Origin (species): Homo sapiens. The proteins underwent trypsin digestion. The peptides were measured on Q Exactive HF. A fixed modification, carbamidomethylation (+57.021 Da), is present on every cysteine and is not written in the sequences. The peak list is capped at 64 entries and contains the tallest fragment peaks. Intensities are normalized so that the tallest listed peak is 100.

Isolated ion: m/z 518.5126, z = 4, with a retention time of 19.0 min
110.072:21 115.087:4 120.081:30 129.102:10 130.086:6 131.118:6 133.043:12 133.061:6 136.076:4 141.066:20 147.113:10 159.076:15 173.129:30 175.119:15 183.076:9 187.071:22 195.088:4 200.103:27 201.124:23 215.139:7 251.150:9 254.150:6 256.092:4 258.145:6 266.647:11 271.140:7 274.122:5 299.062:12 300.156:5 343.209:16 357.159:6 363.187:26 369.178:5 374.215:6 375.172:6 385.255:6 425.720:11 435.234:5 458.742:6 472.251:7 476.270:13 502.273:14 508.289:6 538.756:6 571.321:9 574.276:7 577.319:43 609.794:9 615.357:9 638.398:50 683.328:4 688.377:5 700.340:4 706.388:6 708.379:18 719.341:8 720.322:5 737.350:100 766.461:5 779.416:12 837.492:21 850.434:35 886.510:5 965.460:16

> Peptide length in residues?
Its length is 19 residues.

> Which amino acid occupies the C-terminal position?
Arginine (R)

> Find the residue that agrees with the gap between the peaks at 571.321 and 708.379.
gap=137.058; residue=histidine (H); residue mass=137.059

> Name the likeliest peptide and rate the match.
SILHGPTFAACHAHVEPAR, almost certain, 99%

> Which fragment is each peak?
110.072	immonium H
120.081	immonium F
133.043	immonium C(cam)
173.129	a(2)+
175.119	y(1)+
201.124	b(2)+
343.209	y(3)+
458.742	y(8)++
472.251	y(4)+
508.289	b(5)+
538.756	y(9)++
571.321	y(5)+
574.276	y(10)++
609.794	y(11)++
683.328	y(12)++
688.377	b(7)-H2O+
706.388	b(7)+
708.379	y(6)+
779.416	y(7)+

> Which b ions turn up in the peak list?
b2, b5 and b7.

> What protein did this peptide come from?
Mucin-5AC (MUC5AC, P98088), residues 1096 to 1114.